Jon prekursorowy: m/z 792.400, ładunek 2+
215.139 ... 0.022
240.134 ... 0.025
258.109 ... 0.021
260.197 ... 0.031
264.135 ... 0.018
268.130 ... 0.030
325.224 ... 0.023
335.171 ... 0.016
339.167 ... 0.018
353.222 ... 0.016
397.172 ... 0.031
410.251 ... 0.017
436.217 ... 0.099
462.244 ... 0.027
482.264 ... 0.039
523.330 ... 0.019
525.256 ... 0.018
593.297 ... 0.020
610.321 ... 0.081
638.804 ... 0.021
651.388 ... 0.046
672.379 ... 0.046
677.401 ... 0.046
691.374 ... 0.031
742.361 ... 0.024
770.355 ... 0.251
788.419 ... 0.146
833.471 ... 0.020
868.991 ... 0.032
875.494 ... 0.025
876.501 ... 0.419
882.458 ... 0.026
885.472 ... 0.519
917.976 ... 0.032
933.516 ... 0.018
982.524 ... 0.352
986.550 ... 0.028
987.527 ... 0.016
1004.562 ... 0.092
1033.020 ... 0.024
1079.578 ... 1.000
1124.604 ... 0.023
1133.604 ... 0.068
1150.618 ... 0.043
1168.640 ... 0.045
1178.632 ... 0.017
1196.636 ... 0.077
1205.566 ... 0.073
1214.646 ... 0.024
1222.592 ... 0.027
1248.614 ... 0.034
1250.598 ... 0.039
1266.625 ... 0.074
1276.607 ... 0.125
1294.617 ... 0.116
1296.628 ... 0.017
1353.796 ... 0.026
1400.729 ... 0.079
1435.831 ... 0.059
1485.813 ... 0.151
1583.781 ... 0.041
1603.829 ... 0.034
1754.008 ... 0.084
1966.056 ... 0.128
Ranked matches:
  LS(+79.97)GLEQPQGALQTR(+6.02) - high
Mods: phosphorylation on S2 and a heavy SILAC label on R14
Theoretical neutral mass: 1582.7812 Da
Intensity explained: 17%
Backbone bonds with an ion: 6 of 13
Source protein: WD repeat-containing protein 74 (WDR74, Q6RFH5)
Precursor neutral mass: 1582.785 Da
Fragment annotation:
215.139 ... 0.022 ?
240.134 ... 0.025 b3-H3PO4
258.109 ... 0.021 ?
260.197 ... 0.031 ?
264.135 ... 0.018 ?
268.130 ... 0.030 ?
325.224 ... 0.023 ?
335.171 ... 0.016 ?
339.167 ... 0.018 ?
353.222 ... 0.016 b4-H3PO4
397.172 ... 0.031 ?
410.251 ... 0.017 y3
436.217 ... 0.099 ?
462.244 ... 0.027 ?
482.264 ... 0.039 b5-H3PO4
523.330 ... 0.019 y4
525.256 ... 0.018 ?
593.297 ... 0.020 ?
610.321 ... 0.081 b6-H3PO4
638.804 ... 0.021 ?
651.388 ... 0.046 y6
672.379 ... 0.046 ?
677.401 ... 0.046 ?
691.374 ... 0.031 ?
742.361 ... 0.024 ?
770.355 ... 0.251 ?
788.419 ... 0.146 ?
833.471 ... 0.020 ?
868.991 ... 0.032 ?
875.494 ... 0.025 ?
876.501 ... 0.419 y8
882.458 ... 0.026 ?
885.472 ... 0.519 ?
917.976 ... 0.032 ?
933.516 ... 0.018 ?
982.524 ... 0.352 ?
986.550 ... 0.028 y9-H2O
987.527 ... 0.016 y9-NH3
1004.562 ... 0.092 y9
1033.020 ... 0.024 ?
1079.578 ... 1.000 ?
1124.604 ... 0.023 ?
1133.604 ... 0.068 y10
1150.618 ... 0.043 ?
1168.640 ... 0.045 ?
1178.632 ... 0.017 ?
1196.636 ... 0.077 ?
1205.566 ... 0.073 ?
1214.646 ... 0.024 ?
1222.592 ... 0.027 ?
1248.614 ... 0.034 ?
1250.598 ... 0.039 ?
1266.625 ... 0.074 ?
1276.607 ... 0.125 ?
1294.617 ... 0.116 ?
1296.628 ... 0.017 ?
1353.796 ... 0.026 ?
1400.729 ... 0.079 ?
1435.831 ... 0.059 ?
1485.813 ... 0.151 ?
1583.781 ... 0.041 ?
1603.829 ... 0.034 ?
1754.008 ... 0.084 ?
1966.056 ... 0.128 ?

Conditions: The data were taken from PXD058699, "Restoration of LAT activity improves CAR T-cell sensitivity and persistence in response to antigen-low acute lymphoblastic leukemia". Organism(s): Homo sapiens. The peptides result from digestion with trypsin. Source instrument: Q Exactive HF-X. Charge deconvolution was applied to those fragments whose charge was readable.